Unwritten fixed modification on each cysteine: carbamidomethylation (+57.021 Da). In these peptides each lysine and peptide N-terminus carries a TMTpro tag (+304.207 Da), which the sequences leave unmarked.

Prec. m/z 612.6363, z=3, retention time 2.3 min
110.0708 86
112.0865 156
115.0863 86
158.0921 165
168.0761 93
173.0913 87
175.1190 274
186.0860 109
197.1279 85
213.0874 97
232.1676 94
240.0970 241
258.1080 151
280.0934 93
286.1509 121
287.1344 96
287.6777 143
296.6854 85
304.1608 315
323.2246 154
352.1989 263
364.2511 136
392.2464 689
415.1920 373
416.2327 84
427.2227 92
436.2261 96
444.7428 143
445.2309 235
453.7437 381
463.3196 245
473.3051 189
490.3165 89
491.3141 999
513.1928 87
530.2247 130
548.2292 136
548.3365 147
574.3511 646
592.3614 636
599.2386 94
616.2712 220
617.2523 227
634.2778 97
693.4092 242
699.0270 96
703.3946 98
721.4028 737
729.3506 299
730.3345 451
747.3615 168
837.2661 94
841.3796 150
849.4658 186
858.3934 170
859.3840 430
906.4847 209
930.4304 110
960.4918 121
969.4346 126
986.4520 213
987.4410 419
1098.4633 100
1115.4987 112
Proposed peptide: unknown
Observed mass: 1834.887 Da

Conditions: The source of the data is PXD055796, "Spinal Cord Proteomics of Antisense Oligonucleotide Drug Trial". Species: Homo sapiens. Protease used: trypsin. Instrument: Orbitrap Astral; fragmentation: HCD.